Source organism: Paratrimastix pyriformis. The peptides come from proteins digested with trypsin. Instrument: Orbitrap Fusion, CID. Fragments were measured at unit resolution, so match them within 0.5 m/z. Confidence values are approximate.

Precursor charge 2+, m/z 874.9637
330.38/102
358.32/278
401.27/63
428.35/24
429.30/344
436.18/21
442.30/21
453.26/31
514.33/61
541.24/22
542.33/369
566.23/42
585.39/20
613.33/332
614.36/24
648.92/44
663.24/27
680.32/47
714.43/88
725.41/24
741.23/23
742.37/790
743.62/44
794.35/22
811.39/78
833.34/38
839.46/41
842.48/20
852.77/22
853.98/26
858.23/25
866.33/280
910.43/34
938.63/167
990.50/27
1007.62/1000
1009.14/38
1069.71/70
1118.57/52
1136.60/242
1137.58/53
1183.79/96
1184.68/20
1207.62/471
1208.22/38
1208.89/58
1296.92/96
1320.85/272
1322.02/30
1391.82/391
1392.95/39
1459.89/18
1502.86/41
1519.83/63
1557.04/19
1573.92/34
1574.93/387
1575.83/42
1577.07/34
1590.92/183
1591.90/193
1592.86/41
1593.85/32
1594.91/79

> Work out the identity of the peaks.
y3 +YDR	453.26
y4 +I	566.23
y5 +N	680.32
y6 +M	811.39
y7 +V	910.43
y8 +P	1007.62
y9 +E	1136.60
y10 +A	1207.62
y11 +L	1320.85
y12 +A	1391.82
b1 +[TMT6plex]-Q	358.32
b2 +A	429.30
b3 +L	542.33
b4 +A	613.33
b5 +E	742.37
b6 +P	839.46
b7 +V	938.63
b8 +M	1069.71
b9 +N	1183.79
b10 +I	1296.92
b11 +Y	1459.89
b12 +D	1574.93
y3-NH3	436.18
y6-NH3	794.35
y8-NH3	990.50
y9-H2O	1118.57
b5-NH3	725.41
a1	330.38
a2	401.27
a4	585.39
a5	714.43
precursor-H2O²⁺	866.33
b4 isotope	614.36
y9 isotope	1137.58
b9 isotope	1184.68
y11 isotope	1322.02
y12 isotope	1392.95
b12 isotope	1575.83

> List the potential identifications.
[TMT6plex]-QALAEPVMNIYDR
Estimated confidence: 99%
Close rivals: none found

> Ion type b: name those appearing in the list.
b1, b2, b3, b4, b5, b6, b7, b8, b9, b10, b11 and b12.